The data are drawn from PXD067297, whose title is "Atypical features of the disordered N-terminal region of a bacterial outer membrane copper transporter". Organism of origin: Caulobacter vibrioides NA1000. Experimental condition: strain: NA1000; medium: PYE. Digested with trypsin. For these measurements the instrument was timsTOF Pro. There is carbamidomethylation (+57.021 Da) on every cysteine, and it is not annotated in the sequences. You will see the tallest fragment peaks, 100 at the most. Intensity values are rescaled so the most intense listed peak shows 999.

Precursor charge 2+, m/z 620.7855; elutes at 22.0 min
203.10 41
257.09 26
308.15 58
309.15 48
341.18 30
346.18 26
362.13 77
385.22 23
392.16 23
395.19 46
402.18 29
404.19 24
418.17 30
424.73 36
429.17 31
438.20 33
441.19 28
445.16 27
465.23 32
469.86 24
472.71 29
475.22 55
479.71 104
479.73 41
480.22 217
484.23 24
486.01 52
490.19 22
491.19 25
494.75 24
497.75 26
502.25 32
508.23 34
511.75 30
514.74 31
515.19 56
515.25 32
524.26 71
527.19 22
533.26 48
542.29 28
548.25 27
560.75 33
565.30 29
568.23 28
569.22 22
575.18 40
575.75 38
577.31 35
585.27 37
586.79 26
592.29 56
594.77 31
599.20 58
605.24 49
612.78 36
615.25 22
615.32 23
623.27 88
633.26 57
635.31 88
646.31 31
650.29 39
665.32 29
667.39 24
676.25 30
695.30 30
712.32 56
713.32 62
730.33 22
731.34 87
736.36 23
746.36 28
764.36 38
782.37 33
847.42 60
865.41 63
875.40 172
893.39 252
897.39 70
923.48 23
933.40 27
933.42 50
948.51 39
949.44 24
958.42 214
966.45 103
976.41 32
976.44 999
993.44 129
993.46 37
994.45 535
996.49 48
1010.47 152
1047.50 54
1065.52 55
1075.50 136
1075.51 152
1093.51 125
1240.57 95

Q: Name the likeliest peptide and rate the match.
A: ETIDRDYTVE, probability 99%

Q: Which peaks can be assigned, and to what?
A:
b_8-H2O	976.44
b_8	994.45
b_7	893.39
b_7-H2O	875.40
y_8	1010.47
b_9-H2O	1075.50
b_9	1093.51
a_8	966.45
prec	1240.57
y_7	897.39
a_7	865.41
b_6-NH3	713.32
b_5++	308.15
b_6-H2O	712.32
a_9	1065.52
a_2	203.10
y_6-H2O	764.36
y_8-NH3	993.46
b_7-H2O++	438.20
y_6	782.37
b_4-H2O	441.19
b_5	615.32
b_6	730.33